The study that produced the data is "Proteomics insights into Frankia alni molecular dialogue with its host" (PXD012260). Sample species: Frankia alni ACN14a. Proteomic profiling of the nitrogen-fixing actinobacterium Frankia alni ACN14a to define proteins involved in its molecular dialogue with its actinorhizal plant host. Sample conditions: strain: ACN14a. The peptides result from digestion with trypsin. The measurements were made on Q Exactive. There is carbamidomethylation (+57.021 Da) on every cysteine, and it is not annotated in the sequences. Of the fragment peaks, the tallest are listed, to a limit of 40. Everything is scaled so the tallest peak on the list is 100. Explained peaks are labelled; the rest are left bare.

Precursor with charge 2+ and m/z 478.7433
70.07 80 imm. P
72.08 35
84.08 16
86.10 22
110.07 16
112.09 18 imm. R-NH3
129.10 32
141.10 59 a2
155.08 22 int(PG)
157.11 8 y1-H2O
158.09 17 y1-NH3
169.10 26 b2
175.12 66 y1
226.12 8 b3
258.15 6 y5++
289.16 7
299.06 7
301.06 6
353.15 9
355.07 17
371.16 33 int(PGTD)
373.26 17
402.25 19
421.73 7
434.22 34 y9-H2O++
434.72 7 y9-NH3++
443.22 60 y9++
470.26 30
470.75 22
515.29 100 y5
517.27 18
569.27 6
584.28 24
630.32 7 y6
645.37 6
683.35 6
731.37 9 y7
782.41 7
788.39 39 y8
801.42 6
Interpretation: APGTDPATAR (99%)
Calculated mass: 955.4723 Da; Precursor error: -0.3 ppm; Share of listed intensity explained: 64%; Cleavages seen: 6 of 9; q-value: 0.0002; Protein's organism: Frankia alni; Stretches of unproven order: P6-A9